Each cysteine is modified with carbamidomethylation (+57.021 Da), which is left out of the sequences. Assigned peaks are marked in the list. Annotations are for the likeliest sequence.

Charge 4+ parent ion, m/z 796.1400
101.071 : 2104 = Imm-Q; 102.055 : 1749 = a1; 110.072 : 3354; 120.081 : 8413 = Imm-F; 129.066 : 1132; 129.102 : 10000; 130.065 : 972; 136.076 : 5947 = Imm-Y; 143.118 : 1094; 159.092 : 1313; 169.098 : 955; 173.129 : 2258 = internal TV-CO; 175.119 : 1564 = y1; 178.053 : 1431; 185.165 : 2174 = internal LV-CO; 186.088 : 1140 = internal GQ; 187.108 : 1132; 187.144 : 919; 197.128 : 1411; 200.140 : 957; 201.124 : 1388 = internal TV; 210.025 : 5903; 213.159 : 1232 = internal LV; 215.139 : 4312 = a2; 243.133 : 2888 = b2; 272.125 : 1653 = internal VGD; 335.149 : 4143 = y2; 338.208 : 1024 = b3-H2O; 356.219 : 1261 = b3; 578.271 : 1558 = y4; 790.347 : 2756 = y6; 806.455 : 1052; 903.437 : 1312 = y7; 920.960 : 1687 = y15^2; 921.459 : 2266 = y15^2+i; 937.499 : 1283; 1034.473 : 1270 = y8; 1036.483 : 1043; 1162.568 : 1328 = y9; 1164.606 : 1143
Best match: EILVGDVGQTVDDPYATFVKMLPDKDCR
ID confidence: fairly high
Calculated monoisotopic mass: 3180.5471 Da; Share of listed intensity explained: 61%; Organism: Homo sapiens; Stretches of unproven order: E1-I2, V4-D13, P14-V19, P23-D24, K25-D26

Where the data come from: The sample was prepared from Homo sapiens. The proteins underwent trypsin digestion. Fragmentation used: HCD.